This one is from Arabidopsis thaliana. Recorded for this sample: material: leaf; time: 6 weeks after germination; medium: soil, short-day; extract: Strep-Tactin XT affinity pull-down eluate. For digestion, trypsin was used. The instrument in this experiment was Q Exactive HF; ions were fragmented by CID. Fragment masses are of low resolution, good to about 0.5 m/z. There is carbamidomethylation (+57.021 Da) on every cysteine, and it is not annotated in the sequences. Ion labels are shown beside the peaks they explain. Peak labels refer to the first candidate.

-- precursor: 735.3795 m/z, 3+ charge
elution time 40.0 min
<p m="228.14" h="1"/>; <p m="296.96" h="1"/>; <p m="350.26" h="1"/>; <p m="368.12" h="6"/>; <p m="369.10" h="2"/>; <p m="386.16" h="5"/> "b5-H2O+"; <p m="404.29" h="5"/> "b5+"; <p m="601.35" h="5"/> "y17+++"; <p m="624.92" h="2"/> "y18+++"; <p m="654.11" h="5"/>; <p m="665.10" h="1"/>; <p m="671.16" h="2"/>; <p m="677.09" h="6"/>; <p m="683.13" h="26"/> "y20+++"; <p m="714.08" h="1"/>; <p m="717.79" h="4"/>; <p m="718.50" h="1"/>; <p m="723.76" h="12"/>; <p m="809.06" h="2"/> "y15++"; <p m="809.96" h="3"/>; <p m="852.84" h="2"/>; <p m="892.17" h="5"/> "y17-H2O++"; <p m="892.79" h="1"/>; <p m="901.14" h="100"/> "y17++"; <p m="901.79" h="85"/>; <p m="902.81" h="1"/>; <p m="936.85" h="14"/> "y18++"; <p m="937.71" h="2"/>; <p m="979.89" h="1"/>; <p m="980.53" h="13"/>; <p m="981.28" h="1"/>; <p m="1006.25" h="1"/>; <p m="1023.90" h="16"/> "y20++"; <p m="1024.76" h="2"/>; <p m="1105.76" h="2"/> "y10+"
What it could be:
  SASSAPSPSQAKPSSEKVSPFK (90%)
Calculated mass: 2203.1121 Da
Error: +2.1 ppm
Explained intensity: 54%
Cleavages seen: 5 of 21
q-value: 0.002
Measured neutral mass: 2203.117 Da
Order not shown by the fragments: S1-A2, P6-S7, P8-K12, P13-K22